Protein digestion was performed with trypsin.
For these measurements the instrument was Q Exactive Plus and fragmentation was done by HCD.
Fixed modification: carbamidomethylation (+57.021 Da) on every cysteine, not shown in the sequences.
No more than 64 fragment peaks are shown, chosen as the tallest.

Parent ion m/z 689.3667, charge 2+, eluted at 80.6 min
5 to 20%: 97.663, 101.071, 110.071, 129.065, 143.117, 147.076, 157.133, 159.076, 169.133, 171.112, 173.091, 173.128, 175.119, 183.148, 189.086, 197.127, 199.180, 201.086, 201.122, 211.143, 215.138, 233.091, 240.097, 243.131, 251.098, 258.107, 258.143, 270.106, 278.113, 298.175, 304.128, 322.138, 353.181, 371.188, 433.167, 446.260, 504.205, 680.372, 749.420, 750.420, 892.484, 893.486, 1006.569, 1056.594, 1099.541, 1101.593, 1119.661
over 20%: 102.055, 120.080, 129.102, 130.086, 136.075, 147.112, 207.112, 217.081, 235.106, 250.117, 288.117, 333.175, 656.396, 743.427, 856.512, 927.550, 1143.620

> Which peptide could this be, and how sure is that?
AYSEAISPLIGEK (prob. 0.99)

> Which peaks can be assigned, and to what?
- imm E, 102.055
- y1-H2O, 129.102
- y1-NH3, 130.086
- imm Y, 136.075
- int IG-CO, 143.117
- y1, 147.112
- int IG, 171.112
- int EA-CO, 173.091
- int IS-CO, 173.128
- int PL-CO, 183.148
- int SE-CO, 189.086
- int EA, 201.086
- int IS, 201.122
- a2, 207.112
- int PL, 211.143
- int SE, 217.081
- b2, 235.106
- y2-H2O, 258.143
- int SEA-H2O, 270.106
- int SEA, 288.117
- int ISP, 298.175
- b3-H2O, 304.128
- b3, 322.138
- y3, 333.175
- b4-H2O, 433.167
- y4, 446.260
- b5-H2O, 504.205
- y6, 656.396
- y7, 743.427
- y8, 856.512
- y9, 927.550
- y10, 1056.594
- y11, 1143.620